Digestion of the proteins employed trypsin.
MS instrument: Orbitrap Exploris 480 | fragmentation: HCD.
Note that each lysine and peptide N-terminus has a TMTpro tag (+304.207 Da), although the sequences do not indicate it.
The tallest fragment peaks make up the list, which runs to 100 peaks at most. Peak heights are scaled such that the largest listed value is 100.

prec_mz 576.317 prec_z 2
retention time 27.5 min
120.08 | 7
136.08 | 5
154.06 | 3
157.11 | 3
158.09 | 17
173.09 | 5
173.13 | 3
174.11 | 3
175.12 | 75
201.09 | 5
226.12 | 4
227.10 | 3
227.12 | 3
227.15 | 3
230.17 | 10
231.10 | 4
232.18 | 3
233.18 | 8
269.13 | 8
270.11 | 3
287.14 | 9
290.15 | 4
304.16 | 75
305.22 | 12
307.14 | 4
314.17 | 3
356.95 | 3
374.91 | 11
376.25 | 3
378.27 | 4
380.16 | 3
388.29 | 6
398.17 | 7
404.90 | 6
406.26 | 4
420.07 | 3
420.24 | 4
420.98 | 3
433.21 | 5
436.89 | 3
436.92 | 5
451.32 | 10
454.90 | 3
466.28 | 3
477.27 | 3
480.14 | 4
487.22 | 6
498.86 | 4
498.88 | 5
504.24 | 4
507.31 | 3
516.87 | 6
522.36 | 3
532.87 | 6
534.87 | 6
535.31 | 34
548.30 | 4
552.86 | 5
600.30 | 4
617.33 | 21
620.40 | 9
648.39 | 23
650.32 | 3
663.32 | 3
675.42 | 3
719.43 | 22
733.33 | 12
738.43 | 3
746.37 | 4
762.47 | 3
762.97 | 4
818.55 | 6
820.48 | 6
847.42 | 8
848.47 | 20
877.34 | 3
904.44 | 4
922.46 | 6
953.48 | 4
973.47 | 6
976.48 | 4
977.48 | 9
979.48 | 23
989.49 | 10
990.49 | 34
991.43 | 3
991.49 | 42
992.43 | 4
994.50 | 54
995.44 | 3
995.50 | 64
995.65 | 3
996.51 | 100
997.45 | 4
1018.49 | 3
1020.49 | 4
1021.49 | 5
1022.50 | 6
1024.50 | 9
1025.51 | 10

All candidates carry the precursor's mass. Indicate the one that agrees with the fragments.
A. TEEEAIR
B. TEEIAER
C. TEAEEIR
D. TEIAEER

Answer: D (TEIAEER). Count of matched b and y ions: 5 for A, 7 for B, 5 for C and 11 for D.

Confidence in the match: 0.99
Fragment ions:
157.11: y1-H2O
158.09: y1-NH3
175.12: y1
287.14: y2-NH3
304.16: y2
305.22: tag ion
314.17: internal EIA
378.27: a1
406.26: b1
433.21: y3
487.22: y4-NH3
504.24: y4
507.31: a2
535.31: b2
600.30: y5-NH3
617.33: y5
620.40: a3
648.39: b3
719.43: b4
746.37: y6
820.48: a5
848.47: b5